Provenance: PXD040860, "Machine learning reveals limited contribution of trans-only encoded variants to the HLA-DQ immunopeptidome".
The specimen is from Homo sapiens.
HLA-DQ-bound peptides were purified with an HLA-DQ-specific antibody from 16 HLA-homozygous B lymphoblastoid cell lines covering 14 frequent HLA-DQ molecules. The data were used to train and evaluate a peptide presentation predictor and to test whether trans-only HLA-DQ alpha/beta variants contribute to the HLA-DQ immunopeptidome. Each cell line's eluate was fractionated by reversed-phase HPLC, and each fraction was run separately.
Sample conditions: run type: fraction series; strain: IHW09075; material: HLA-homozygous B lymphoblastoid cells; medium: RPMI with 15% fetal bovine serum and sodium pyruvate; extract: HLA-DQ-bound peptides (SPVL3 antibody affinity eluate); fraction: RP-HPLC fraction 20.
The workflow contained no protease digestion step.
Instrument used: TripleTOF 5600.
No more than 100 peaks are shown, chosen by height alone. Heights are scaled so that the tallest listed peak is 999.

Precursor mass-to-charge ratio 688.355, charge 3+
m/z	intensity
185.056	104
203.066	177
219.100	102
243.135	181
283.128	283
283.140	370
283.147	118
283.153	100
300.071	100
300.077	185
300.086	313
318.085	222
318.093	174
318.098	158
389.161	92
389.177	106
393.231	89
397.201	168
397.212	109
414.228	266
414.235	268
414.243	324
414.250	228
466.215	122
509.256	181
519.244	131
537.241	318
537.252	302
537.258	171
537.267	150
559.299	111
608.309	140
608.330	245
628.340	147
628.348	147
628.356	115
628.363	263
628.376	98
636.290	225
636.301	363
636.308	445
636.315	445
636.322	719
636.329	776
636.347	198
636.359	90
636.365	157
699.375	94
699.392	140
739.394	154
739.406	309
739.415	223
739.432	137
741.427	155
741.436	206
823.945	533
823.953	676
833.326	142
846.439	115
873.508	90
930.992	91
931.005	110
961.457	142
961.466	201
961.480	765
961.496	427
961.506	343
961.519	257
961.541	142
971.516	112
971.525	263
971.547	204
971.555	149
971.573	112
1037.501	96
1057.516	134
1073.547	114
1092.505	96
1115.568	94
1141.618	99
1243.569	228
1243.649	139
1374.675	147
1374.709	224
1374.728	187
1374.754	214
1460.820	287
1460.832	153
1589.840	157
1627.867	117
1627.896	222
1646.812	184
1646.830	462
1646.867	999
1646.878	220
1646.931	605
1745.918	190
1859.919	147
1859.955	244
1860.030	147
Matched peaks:
y(2)	219.100
y(6)	628.340
y(7)	741.427
y(9)	971.516
y(11)	1141.618
y(13)	1460.820
y(14)	1589.840
y(15)	1646.867
y(15) 2+	823.945
y(16)	1745.918
y(17) 2+	930.992
b(2)	203.066
b(3)	318.093
b(10)	1092.505
y(4)-H2O	397.212
b(2)-H2O	185.056
b(3)-H2O	300.086
Likeliest peptide: DSDVGEYRAVTELGRPVAE - confident
Modifications: none | Calculated monoisotopic mass: 2061.9967 Da | Explained intensity: 17% | From protein: HLA class II histocompatibility antigen, DR beta 3 chain (HLA-DRB3, P79483) | Residues: 70-88 | Stretches of unproven order: D1-S2, Y7-R8, A9-V10, T11-E12, G14-V17, A18-E19
Likely also present: VGGDHAVPLDPGQL (2+, m/z 687.86): y(4) 414.235, b(6) 537.241, b(7) 636.315, y(7) 739.406, b(9) 846.439, b(10) 961.480, b(12) 1115.568